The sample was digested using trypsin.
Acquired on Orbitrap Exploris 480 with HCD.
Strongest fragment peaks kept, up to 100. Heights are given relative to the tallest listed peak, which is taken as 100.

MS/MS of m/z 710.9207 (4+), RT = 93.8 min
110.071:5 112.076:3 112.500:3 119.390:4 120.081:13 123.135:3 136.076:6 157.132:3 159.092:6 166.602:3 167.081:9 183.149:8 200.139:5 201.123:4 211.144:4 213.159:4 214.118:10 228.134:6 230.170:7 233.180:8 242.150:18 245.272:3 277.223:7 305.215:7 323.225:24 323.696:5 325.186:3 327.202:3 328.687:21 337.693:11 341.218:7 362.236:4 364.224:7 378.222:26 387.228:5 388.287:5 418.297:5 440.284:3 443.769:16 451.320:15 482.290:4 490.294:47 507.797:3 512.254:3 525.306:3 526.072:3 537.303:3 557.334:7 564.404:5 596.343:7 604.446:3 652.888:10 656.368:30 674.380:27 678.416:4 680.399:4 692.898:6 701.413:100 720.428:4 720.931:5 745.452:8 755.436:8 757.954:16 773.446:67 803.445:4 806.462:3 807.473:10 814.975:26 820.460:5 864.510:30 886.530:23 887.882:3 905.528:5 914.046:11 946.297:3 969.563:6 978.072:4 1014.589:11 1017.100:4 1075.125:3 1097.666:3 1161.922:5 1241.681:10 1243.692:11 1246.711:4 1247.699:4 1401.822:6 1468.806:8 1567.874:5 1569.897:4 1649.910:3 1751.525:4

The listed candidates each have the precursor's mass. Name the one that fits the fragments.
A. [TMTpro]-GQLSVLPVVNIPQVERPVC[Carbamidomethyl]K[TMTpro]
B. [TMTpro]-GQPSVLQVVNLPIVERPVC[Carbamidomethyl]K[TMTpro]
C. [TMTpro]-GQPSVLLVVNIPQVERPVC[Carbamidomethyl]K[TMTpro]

[TMTpro]-GQPSVLQVVNLPIVERPVC[Carbamidomethyl]K[TMTpro], listed as B. Per candidate, the matched b and y ions number 6 for A, 18 for B and 10 for C.

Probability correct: 99%
Peak identities: y9(2+) = 701.413, b5 = 773.446, b2 = 490.294, y12(2+) = 864.510, b4-H2O = 656.368, b4 = 674.380, y11(2+) = 814.975, b6 = 886.530, internal-LQ = 242.150, y10(2+) = 757.954, y1 = 451.320, y13(2+) = 914.046, b7 = 1014.589, internal-VN = 214.118, y8(2+) = 652.888, y4 = 807.473, a5 = 745.452, internal-LP-CO = 183.149, b5-H2O = 755.436, y7(2+) = 596.343, cleaved tag = 305.215, internal-VLQ = 341.218, y14-NH3(2+) = 969.563, y9-NH3(2+) = 692.898, internal-QV = 228.134, y9 = 1401.822, internal-QV-CO = 200.139, y13-NH3(2+) = 905.528, b1 = 362.236, y14(2+) = 978.072, internal-LP = 211.144, y5(2+) = 482.290, internal-VL = 213.159, internal-NLP = 325.186, internal-VLQV = 440.284, internal-PSVLQ = 525.306, internal-QVV = 327.202, y11-NH3(2+) = 806.462